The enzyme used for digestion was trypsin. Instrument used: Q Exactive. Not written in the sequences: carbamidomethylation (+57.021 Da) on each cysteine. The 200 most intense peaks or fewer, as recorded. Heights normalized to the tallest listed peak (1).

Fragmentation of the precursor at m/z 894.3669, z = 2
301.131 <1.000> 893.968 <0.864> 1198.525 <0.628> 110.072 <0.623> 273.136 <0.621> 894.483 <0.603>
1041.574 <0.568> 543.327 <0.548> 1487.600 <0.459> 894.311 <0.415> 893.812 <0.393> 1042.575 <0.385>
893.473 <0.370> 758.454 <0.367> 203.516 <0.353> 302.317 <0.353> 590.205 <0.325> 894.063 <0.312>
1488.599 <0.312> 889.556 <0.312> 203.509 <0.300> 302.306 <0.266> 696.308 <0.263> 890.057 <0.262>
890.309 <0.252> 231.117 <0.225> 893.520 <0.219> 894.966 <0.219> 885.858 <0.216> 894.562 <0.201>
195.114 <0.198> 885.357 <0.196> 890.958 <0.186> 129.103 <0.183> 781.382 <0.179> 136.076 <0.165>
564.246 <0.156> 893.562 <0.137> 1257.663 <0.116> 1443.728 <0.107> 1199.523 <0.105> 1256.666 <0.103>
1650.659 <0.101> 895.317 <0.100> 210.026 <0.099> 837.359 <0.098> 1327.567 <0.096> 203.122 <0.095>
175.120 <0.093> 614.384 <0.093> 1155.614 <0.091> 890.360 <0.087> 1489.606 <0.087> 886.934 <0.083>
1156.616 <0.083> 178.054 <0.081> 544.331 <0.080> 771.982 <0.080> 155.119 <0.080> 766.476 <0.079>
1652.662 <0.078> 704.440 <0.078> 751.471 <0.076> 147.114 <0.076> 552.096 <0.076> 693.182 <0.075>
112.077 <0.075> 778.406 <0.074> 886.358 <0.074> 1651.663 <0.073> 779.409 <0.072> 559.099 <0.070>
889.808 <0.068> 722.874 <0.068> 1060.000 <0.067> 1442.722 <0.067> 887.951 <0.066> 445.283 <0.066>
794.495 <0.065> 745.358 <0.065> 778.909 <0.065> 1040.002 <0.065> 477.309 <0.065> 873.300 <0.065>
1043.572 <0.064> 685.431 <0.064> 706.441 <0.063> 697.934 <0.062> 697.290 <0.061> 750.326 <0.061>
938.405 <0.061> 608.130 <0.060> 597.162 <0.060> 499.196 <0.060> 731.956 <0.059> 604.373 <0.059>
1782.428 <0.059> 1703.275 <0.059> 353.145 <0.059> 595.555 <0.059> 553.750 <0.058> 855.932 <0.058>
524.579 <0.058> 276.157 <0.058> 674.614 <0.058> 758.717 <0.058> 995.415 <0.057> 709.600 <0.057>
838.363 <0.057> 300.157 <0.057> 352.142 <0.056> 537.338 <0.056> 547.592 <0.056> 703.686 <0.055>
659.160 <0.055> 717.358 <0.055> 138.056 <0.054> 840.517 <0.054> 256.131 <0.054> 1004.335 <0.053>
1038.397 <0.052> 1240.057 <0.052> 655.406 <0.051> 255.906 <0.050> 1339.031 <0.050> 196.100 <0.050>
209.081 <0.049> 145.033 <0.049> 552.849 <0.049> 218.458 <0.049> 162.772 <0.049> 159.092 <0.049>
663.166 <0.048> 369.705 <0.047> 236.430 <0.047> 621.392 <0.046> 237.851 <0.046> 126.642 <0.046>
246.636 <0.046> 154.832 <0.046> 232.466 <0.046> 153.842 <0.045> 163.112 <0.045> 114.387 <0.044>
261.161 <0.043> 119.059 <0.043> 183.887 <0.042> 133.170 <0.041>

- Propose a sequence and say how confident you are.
  1. HYCEPYTSWCQEK: secure, 99%

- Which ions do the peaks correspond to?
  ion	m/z
immonium H	110.072
y_1-H2O	129.103
immonium Y	136.076
y_1	147.114
immonium W	159.092
a_2	273.136
y_2	276.157
b_2	301.131
y_4	564.246
b_4	590.205
y_5	750.326
y_6	837.359
y_6 isotope	838.363
precursor-H2O 2+	885.357
precursor-H2O 2+ isotope	885.858
precursor-H2O 2+ 2nd isotope	886.358
y_7	938.405
b_8	1038.397
y_9	1198.525
y_9 isotope	1199.523
y_10	1327.567
y_11	1487.600
y_11 isotope	1488.599
y_11 2nd isotope	1489.606
y_12	1650.659
y_12 isotope	1651.663
y_12 2nd isotope	1652.662

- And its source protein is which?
  MICOS complex subunit MIC26 (APOO, Q148H0), residues 69 to 81.

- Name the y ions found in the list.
  y1, y2, y4, y5, y6, y7, y9, y10, y11 and y12.

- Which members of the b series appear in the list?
  b2, b4 and b8.